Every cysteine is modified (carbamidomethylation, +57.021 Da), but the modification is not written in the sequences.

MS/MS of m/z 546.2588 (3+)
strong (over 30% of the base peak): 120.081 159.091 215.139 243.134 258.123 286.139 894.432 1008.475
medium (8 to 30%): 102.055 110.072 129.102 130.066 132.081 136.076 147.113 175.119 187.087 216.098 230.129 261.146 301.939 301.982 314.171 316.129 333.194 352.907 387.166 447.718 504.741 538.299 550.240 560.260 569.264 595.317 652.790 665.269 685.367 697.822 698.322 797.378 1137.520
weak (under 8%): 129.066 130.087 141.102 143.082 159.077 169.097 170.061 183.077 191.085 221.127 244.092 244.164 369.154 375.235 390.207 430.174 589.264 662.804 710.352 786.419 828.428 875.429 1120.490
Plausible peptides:
1. IEAWENPSDYKER - firm, 99%
Calculated monoisotopic mass: 1635.7529 Da
Precursor mass error: +1.0 ppm
Share of listed intensity explained: 61%
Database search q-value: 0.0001
Fragment matches: Imm-E 102.055; Imm-Y 136.076; Imm-W 159.091; y1 175.119; a2 215.139; EN-CO internal 216.098; AW-CO internal 230.129; b2 243.134; EN internal 244.092; AW internal 258.123; b3 314.171; WE internal 316.129; EAW-H2O internal 369.154; EAW internal 387.166; WEN internal 430.174; y7^2 447.718; y8^2 504.741; y9-H2O^2 560.260; y9^2 569.264; y4 595.317; y11^2 697.822; y11^2 M+1 698.322; y5 710.352; y6 797.378; y7 894.432; y8 1008.475; y9-NH3 1120.490; y9 1137.520

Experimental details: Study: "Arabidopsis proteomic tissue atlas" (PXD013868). This one is from Arabidopsis thaliana. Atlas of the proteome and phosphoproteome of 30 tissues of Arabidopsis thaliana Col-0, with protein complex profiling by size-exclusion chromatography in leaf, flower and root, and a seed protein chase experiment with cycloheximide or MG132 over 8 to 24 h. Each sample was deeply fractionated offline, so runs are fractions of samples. Sample conditions: strain: Columbia-0; genotype: wild type. The peptides result from digestion with trypsin. Instrument and fragmentation method: Q Exactive HF, HCD.